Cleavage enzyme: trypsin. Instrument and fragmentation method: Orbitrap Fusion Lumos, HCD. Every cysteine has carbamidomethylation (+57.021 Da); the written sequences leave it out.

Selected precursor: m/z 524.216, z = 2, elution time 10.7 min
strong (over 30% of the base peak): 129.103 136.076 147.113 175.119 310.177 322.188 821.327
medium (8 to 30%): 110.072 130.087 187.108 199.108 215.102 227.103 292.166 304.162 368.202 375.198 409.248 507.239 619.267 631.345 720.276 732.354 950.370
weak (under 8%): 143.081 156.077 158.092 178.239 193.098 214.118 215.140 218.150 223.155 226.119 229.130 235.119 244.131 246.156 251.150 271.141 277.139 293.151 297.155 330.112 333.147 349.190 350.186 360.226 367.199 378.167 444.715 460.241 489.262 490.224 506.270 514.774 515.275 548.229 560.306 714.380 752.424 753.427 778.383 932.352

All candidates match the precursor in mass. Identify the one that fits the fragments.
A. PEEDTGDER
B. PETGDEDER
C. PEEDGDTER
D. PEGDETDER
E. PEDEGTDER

B fits best. A count of matched b and y ions gives 5 for A, 7 for B, 5 for C, 5 for D and 5 for E.

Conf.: secure
Ions assigned: [(175.119, "y1"), (821.327, "y7"), (304.162, "y2"), (199.108, "a2"), (950.370, "y8"), (227.103, "b2"), (720.276, "y6"), (548.229, "y4"), (158.092, "y1-NH3"), (932.352, "y8-H2O")]